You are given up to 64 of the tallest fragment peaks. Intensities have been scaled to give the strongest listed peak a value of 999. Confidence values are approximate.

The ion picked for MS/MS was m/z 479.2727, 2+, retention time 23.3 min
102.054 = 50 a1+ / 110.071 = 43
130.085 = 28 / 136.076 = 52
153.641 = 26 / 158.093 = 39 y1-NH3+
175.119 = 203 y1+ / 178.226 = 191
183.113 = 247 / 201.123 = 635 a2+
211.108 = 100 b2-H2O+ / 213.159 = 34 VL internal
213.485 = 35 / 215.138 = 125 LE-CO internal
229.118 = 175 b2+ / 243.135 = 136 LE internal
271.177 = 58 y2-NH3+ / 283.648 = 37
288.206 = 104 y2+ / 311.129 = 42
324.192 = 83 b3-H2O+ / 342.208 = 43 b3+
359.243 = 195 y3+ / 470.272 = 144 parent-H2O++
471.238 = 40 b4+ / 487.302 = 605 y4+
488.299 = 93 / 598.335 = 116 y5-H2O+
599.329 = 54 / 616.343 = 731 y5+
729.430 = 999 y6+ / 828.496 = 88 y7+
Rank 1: EVLEQALR [very strong]
Modifications: none

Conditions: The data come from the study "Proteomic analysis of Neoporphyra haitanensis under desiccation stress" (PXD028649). The sample was sourced from Pyropia haitanensis. Freeze-dried thalli lysed in SDT buffer, acetone-precipitated, trypsin-digested, desalted; peptides fractionated and analysed by nano-LC (Easy-nLC 1200, PepMap C18) MS/MS on an Orbitrap Fusion Lumos; label-free quantification. Sample details: material: thalli; treatment: desiccation to 5% relative water content. Proteins were cut into peptides with trypsin. Note that the data were acquired on Orbitrap Fusion Lumos with HCD fragmentation.